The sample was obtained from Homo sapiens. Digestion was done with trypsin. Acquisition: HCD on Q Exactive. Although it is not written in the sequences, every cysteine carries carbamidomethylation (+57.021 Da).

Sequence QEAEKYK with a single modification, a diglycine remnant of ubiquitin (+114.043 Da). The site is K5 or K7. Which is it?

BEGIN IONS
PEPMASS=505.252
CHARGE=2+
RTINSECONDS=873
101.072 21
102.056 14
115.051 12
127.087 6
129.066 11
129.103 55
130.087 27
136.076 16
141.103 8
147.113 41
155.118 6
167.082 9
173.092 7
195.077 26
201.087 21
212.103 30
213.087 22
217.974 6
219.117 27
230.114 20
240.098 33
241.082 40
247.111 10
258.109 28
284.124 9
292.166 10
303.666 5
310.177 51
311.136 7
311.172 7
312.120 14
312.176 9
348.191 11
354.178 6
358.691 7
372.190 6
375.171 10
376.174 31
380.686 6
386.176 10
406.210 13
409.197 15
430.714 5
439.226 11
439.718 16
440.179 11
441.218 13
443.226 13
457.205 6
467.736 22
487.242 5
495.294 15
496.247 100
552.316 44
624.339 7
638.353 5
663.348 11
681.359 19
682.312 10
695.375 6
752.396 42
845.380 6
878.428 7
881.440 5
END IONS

It is K5, and not K7, that fits y1 at 147.113 and y2 at 310.177. Assigned site K5: QEAEK(gg)YK.

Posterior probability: 99%
Ion assignments: 101.07 is a1, 102.06 is imm. E, 129.10 is y1-H2O, 130.09 is y1-NH3, 136.08 is imm. Y, 147.11 is y1, 173.09 is int. EA-CO, 201.09 is int. EA, 230.11 is a2, 240.10 is b2-H2O, 241.08 is b2-NH3, 258.11 is b2, 292.17 is y2-H2O, 310.18 is y2, 311.14 is b3-H2O, 312.12 is b3-NH3, 354.18 is int. EK(gg)-H2O, 372.19 is int. EK(gg), 406.21 is int. K(gg)Y, 440.18 is b4-H2O, 443.23 is int. AEK(gg), 496.25 is parent-H2O²⁺, 552.32 is y3, 663.35 is y4-H2O, 681.36 is y4, 682.31 is b5-H2O, 752.40 is y5, 845.38 is b6-H2O, 881.44 is y6